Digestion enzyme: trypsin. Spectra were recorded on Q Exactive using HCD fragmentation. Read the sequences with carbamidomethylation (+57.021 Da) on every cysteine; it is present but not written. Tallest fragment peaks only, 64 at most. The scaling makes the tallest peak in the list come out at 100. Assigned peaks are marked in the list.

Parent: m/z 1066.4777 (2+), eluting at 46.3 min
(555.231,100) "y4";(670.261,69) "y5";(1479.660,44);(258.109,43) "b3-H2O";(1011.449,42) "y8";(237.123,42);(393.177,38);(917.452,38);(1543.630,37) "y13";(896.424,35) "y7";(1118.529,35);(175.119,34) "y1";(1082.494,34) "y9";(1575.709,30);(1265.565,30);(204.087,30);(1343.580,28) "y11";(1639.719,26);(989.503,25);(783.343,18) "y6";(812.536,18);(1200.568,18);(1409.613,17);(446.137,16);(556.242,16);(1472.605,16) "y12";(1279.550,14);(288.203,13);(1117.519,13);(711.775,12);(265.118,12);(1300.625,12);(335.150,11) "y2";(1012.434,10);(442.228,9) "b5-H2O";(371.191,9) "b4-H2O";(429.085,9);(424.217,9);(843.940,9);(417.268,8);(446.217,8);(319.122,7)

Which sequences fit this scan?
TSSLAEAENM(ox)ADLIDGYCR
Confidence in the match: 90%
Not ruled out: none in contention